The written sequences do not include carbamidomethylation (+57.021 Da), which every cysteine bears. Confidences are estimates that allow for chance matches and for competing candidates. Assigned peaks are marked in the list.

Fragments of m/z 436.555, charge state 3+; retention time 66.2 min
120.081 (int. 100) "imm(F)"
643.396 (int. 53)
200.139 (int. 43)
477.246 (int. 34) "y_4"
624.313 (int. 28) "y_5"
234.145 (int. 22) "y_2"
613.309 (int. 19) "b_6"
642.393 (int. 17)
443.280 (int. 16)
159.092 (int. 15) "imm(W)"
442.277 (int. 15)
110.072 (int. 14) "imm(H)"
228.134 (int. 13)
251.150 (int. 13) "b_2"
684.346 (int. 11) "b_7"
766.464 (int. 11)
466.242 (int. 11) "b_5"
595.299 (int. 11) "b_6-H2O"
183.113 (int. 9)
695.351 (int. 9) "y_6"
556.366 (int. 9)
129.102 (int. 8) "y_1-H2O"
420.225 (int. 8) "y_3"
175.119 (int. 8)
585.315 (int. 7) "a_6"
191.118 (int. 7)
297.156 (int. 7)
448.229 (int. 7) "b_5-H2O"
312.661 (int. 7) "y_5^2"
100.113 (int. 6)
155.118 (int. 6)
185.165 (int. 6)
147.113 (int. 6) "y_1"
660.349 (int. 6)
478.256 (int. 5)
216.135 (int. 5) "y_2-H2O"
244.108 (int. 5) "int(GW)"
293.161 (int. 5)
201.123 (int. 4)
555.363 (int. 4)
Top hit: LHGASFAFGWSK (confident, 99%)
Mods: none
Molecular formula: C63H86N16O15
Cleavages seen: 8 of 11
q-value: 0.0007
Stretches of unproven order: L1-H2, G3-S5

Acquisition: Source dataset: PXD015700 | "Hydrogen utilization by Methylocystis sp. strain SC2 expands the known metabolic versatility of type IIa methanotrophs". The sample originates from Methylocystis hydrogenophila. Conditions of this sample: strain: SC2; material: cells. Protease for the digest: trypsin. The instrument used was Q Exactive.